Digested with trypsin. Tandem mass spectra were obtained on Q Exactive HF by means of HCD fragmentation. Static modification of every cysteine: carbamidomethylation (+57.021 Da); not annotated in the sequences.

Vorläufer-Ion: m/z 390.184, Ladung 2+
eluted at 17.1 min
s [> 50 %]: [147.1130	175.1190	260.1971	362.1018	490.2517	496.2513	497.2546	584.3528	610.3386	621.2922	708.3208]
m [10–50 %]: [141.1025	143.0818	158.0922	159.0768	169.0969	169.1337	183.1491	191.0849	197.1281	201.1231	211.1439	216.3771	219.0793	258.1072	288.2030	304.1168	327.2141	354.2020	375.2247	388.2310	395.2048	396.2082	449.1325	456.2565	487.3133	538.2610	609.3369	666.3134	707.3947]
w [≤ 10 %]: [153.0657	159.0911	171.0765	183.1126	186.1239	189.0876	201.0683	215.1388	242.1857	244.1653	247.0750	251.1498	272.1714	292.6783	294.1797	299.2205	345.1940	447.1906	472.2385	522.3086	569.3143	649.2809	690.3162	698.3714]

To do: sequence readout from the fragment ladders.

The precursor is at m/z 390.184, its charge is 2+, and its neutral mass is 778.353 Da.

y series, read from the C-terminus, starting from water plus a proton (19.018):
y1 147.1130: +128.0952 = K
y2 260.1971: +113.0841 = L/I
y3 375.2247: +115.0276 = D
y4 490.2517: +115.0270 = D
y5 621.2922: +131.0405 = M
y6 708.3208: +87.0286 = S
The last y ion falls 71.04 short of MH+, which corresponds to A

We match the spectrum to ASMDDLK, calculated mass 778.353 Da. Telling L from I takes more than these masses.

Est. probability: 0.99
Interpreted peaks: 147.1130 -> y1, 159.0768 -> b2, 242.1857 -> y2-H2O, 260.1971 -> y2, 362.1018 -> int MDD, 375.2247 -> y3, 449.1325 -> int SMDD, 472.2385 -> y4-H2O, 490.2517 -> y4, 621.2922 -> y5, 690.3162 -> y6-H2O, 708.3208 -> y6